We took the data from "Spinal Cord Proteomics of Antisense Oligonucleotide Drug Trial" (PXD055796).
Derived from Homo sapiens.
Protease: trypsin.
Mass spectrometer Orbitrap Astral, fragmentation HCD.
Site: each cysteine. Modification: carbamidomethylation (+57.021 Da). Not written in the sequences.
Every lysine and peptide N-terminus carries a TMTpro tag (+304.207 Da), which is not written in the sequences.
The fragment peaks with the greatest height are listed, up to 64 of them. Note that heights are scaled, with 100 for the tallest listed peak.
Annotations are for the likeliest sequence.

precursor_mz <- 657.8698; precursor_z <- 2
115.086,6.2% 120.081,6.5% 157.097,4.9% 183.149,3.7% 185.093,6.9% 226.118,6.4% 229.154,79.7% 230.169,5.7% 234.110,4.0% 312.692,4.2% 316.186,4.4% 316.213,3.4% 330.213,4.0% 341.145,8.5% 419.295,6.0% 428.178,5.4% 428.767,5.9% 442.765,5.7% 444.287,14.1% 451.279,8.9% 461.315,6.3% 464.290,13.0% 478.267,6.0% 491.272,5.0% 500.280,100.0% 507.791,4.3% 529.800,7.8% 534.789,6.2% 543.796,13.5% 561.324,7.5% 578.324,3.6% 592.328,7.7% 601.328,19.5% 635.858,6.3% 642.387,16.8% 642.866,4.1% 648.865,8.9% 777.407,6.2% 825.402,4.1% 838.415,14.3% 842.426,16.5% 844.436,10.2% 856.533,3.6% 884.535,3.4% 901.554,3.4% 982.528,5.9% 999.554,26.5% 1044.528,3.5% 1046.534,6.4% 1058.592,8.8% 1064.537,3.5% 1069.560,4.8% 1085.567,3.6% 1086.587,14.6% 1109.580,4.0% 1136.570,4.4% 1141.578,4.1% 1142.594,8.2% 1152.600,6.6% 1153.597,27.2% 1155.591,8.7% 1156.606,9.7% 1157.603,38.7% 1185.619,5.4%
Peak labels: 157.097: SP-28 internal; 185.093: SP internal; 226.118: PQ internal; 229.154: y(2); 316.186: y(3); 341.145: PQD internal; 428.178: PQDS internal; 442.765: b(5)^2; 461.315: b(1); 491.272: b(6)-18^2; 500.280: b(6)^2; 534.789: b(7)-18^2; 543.796: b(7)^2; 592.328: b(8)^2; 642.387: b(3)-17; 648.865: parent-18^2; 856.533: a(5); 884.535: b(5); 982.528: b(6)-17; 999.554: b(6); 1058.592: a(7); 1069.560: b(7)-17; 1086.587: b(7)
Leading candidate: RPTPQDSPI (95%)
Chemical formula: C51[13C]7H96N14[15N]2O18
Precursor mass error: -1.0 ppm
Explained intensity: 51%
Bond coverage: 5 of 8
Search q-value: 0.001
Termini: one end was not made by the enzyme